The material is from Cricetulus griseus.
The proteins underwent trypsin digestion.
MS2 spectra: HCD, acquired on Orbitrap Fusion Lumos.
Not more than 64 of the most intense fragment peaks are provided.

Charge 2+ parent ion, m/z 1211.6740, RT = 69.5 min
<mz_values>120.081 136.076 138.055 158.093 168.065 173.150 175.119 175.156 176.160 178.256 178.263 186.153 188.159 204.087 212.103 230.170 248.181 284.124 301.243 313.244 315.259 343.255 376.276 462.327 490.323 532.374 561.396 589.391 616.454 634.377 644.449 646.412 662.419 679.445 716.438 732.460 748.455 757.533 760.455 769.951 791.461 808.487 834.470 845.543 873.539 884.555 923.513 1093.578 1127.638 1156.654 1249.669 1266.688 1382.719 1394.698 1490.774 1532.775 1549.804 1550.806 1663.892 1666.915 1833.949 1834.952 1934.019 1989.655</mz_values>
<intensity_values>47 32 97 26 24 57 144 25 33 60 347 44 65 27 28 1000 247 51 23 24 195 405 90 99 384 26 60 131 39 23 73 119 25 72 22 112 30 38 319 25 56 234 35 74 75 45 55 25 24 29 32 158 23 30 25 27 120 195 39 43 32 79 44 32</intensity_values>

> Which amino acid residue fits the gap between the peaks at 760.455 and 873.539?
gap=113.084; residue=leucine or isoleucine (L/I); residue mass=113.084

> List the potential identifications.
{"[+229.1629]-LFVGNLPADITEDEFK[+229.1629]R": 0.99}

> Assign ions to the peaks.
- Imm-F, 120.08
- y1-NH3, 158.09
- y1, 175.12
- whole tag, 230.17
- internal-PAD, 284.12
- a1, 315.26
- b1, 343.26
- a2, 462.33
- b2, 490.32
- y2, 532.37
- a3, 561.40
- b3, 589.39
- internal-EFK[+229.1629], 634.38
- b4, 646.41
- y3-NH3, 662.42
- y3, 679.45
- a5, 732.46
- b5, 760.46
- y4-NH3, 791.46
- y4, 808.49
- a6, 845.54
- b6, 873.54
- y5, 923.51
- b9, 1156.65
- y8-NH3, 1249.67
- y8, 1266.69
- y11-NH3, 1532.78
- y11, 1549.80
- y11 13C, 1550.81
- y14, 1833.95